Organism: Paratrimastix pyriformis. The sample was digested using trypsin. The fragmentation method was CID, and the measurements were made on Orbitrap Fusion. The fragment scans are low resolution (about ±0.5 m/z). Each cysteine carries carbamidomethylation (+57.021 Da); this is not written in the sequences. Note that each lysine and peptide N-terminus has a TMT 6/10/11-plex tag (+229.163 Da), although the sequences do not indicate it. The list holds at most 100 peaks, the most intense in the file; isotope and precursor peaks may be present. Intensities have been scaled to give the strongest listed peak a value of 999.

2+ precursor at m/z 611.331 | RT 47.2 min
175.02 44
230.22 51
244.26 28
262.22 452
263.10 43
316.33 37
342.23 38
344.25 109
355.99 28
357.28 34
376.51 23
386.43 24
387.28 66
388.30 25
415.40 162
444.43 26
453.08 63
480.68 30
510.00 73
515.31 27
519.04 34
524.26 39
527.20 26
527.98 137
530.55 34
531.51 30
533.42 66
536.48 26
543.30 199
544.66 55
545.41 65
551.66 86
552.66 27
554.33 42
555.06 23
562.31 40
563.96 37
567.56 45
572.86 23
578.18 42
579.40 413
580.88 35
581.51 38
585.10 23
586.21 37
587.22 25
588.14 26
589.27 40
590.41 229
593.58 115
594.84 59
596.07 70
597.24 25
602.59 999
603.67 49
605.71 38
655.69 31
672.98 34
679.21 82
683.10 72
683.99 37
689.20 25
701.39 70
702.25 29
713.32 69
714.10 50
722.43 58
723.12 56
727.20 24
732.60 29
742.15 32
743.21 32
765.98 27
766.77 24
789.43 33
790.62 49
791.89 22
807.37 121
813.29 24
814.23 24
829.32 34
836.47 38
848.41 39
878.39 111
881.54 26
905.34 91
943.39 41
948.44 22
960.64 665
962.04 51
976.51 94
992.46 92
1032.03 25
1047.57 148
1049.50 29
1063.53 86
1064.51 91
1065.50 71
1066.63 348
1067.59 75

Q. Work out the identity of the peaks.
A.
y1: 175.02
b1: 344.25
a2: 387.28
b2: 415.40
a3: 515.31
b3: 543.30
precursor-H2O++: 602.59
y7: 679.21
b5: 701.39
b5 13C: 702.25
y8-H2O: 789.43
y8: 807.37
b6: 848.41
y9: 878.39
b7: 905.34
b8: 976.51
b9: 1047.57

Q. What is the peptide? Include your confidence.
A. NAQASFGAAR [confident, 99%]

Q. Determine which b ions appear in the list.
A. b1, b2, b3, b5, b6, b7, b8 and b9.

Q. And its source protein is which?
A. Serine/threonine-protein kinase TOR (PAPYR_2437, A0ABQ8USE4), residues 1861 to 1870.

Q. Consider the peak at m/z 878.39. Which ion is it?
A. Peak m/z 878.39 -> y9: the last 9 residues (AQASFGAAR), charge 1+.